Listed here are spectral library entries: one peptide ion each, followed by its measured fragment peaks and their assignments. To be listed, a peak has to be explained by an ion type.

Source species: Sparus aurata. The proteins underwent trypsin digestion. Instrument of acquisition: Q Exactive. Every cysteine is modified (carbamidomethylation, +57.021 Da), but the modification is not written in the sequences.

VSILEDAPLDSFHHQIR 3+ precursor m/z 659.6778
(159.113,213) <a2>
(169.097,139) <b2-H2O>
(173.128,454) <internal SI-CO>
(175.119,286) <y1>
(187.108,176) <b2>
(201.124,269) <internal SI>
(215.140,197) <internal LE-CO>
(243.134,254) <internal LE>
(282.181,644) <b3-H2O>
(288.203,170) <y2>
(326.171,517) <internal PLD>
(416.262,271) <y3>
(553.319,726) <y4>
(625.325,999) <y10++>
(690.380,602) <y5>
(718.360,210) <y12++>
(773.873,269) <y13-H2O++>
(782.878,198) <y13++>
(837.447,304) <y6>
(924.477,703) <y7>
(1039.506,485) <y8>
(1152.590,218) <y9>
(1249.644,620) <y10>
Chance of being right: 99%